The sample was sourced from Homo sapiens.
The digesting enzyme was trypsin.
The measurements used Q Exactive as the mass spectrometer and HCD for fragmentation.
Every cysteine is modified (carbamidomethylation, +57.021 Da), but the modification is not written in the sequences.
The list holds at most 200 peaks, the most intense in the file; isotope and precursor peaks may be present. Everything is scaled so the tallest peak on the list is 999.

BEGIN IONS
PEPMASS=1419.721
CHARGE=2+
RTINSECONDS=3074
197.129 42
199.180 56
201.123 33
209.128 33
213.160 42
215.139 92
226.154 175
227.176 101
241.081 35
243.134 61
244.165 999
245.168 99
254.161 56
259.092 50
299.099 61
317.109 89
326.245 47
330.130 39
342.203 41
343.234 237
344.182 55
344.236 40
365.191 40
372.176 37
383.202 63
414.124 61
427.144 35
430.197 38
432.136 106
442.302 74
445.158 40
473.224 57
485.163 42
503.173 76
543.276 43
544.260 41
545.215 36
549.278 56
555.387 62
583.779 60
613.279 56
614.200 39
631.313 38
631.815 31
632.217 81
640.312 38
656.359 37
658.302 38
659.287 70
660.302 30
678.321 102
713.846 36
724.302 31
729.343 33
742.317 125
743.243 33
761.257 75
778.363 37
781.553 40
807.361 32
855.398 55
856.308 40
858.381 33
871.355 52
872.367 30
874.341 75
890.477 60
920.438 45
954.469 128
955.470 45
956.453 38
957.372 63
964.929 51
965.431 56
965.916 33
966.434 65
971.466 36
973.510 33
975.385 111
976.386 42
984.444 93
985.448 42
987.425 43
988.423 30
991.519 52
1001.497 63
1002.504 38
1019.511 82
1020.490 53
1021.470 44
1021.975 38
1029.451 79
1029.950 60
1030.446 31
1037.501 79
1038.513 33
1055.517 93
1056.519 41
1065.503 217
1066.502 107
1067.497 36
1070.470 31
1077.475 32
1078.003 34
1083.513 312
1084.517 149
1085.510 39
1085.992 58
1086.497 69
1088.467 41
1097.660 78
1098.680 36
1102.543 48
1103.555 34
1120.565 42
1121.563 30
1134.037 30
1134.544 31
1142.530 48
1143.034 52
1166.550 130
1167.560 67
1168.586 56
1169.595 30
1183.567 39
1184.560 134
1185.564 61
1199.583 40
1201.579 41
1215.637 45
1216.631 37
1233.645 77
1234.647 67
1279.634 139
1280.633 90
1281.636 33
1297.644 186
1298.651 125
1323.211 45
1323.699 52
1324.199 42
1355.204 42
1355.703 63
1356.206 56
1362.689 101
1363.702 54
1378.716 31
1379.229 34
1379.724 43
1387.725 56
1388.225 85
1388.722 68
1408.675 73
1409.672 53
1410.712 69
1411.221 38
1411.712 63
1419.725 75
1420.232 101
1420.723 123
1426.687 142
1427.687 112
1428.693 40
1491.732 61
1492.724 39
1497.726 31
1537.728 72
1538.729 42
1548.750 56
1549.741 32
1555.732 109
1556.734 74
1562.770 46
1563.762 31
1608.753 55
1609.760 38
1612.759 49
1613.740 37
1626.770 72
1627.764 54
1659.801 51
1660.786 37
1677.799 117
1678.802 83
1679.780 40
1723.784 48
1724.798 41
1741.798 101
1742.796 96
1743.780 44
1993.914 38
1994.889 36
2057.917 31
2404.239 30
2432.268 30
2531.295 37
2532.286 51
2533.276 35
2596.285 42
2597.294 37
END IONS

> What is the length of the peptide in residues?
Its length is 26 residues.

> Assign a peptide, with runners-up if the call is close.
EPRPM(+15.99)DELVTLEEADGGSDILLVVPK
Confidence: 99%

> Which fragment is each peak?
int. VP: 197.129
int. IL-CO: 199.180
int. VT: 201.123
int. LV: 213.160
int. TL: 215.139
y2-H2O: 226.154
int. IL: 227.176
int. EE-H2O: 241.081
int. EL: 243.134
y2: 244.165
y2 isotope: 245.168
int. PR: 254.161
int. EE: 259.092
int. DGGS: 317.109
int. LLV: 326.245
int. EEA: 330.130
int. ELV: 342.203
y3: 343.234
int. TLE: 344.182
y3 isotope: 344.236
b3-H2O: 365.191
int. LEE: 372.176
b3: 383.202
y4: 442.302
int. EEAD: 445.158
int. TLEE: 473.224
y5: 555.387
int. PRPM(+15.99)D: 613.279
b6-CH4SO: 678.321
b6-H2O: 724.302
b6: 742.317
b13(2+): 778.363
y7: 781.553
b7-CH4SO: 807.361
b7: 871.355
b7 isotope: 872.367
a8: 956.453
b8-H2O: 966.434
b8: 984.444
b8 isotope: 985.448
b9-CH4SO: 1019.511
b19(2+): 1029.451
b19(2+) isotope: 1029.950
b19(2+) 2nd isotope: 1030.446
a9: 1055.517
a9 isotope: 1056.519
b9-H2O: 1065.503
b9-H2O isotope: 1066.502
b9-H2O 2nd isotope: 1067.497
b20-NH3(2+): 1077.475
b9: 1083.513
b9 isotope: 1084.517
b20(2+): 1085.992
b20(2+) isotope: 1086.497
y11: 1097.660
b10-CH4SO: 1120.565
b10-CH4SO isotope: 1121.563
b21(2+): 1142.530
b21(2+) isotope: 1143.034
b10-H2O: 1166.550
b10-H2O isotope: 1167.560
b10: 1184.560
b10 isotope: 1185.564
b11-CH4SO: 1233.645
b11-CH4SO isotope: 1234.647
b11-H2O: 1279.634
b11-H2O isotope: 1280.633
b11-H2O 2nd isotope: 1281.636
b11: 1297.644
b11 isotope: 1298.651
y25-CH4SO(2+): 1323.211
y25(2+): 1355.204
y25(2+) isotope: 1355.703
y25(2+) 2nd isotope: 1356.206
b12-CH4SO: 1362.689
b12-CH4SO isotope: 1363.702
parent-CH4SO(2+): 1387.725
parent-CH4SO(2+) isotope: 1388.225
parent-CH4SO(2+) 2nd isotope: 1388.722
b12-H2O: 1408.675
b12-H2O isotope: 1409.672
parent-H2O(2+): 1410.712
parent-H2O(2+) isotope: 1411.221
parent-H2O(2+) 2nd isotope: 1411.712
parent(2+): 1419.725
parent(2+) isotope: 1420.232
parent(2+) 2nd isotope: 1420.723
b12: 1426.687
b12 isotope: 1427.687
b12 2nd isotope: 1428.693
b13-CH4SO: 1491.732
b13-CH4SO isotope: 1492.724
b13-H2O: 1537.728
b13-H2O isotope: 1538.729
b13: 1555.732
b13 isotope: 1556.734
b14-CH4SO: 1562.770
b14-CH4SO isotope: 1563.762
b14-H2O: 1608.753
b14-H2O isotope: 1609.760
b14: 1626.770
b14 isotope: 1627.764
b15-CH4SO: 1677.799
b15-CH4SO isotope: 1678.802
b15-H2O: 1723.784
b15-H2O isotope: 1724.798
b15: 1741.798
b15 isotope: 1742.796
b24-CH4SO: 2531.295
b24-CH4SO isotope: 2532.286
b24-CH4SO 2nd isotope: 2533.276

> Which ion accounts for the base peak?
mz=244.165; ion=y2; description=the last 2 residues (PK), charge 1+